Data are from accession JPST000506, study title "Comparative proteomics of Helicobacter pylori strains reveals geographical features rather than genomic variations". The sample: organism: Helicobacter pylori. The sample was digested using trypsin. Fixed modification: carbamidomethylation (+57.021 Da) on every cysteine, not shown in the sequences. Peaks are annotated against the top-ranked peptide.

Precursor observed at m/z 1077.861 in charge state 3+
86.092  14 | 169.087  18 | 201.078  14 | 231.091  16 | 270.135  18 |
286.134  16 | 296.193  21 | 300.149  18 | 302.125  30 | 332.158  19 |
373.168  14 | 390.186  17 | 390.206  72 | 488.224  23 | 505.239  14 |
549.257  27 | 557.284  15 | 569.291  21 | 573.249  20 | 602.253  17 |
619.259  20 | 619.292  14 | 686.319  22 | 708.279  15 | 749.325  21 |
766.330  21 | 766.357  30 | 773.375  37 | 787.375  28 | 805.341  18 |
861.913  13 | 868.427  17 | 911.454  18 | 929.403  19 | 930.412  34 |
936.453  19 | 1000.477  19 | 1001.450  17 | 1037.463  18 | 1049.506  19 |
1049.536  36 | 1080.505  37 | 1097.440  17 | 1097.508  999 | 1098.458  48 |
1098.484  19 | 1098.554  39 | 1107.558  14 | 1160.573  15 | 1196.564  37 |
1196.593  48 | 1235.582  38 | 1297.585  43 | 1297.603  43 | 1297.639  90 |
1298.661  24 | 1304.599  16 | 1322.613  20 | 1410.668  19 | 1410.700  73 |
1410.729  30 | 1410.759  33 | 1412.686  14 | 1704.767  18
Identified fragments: 390.206: y3, 505.239: y4, 619.292: y5, 766.357: y6, 929.403: y7, 1097.508: y9, 549.257: y9^2+, 1196.564: y10, 1297.603: y11, 1410.700: y12, 557.284: b5, 773.375: b7, 1049.506: b9, 1235.582: b11, 1322.613: b12, 861.913: b16^2+, 911.454: b17^2+, 602.253: y5-17, 749.325: y6-17, 1304.599: b12-18, 1704.767: b16-18, 1107.558: b21-18^2+, 1298.661: b24-17^2+, 1412.686: b26-18^2+
Assignment: LKEDAESYLGESVTEAVITVPAYFNDSQR
ID confidence: 99%
Lower-ranked matches: n/a
Monoisotopic mass: 3230.5619 Da; Backbone bonds with an ion: 15 of 28; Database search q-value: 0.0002; From protein: Chaperone protein DnaK (dnaK, P55994); Location: 122-150; Residues whose order the peaks leave open: L1-A5, E6-S7, Y8-L9, G10-E11, V13-A16, P21-A22, S27-R29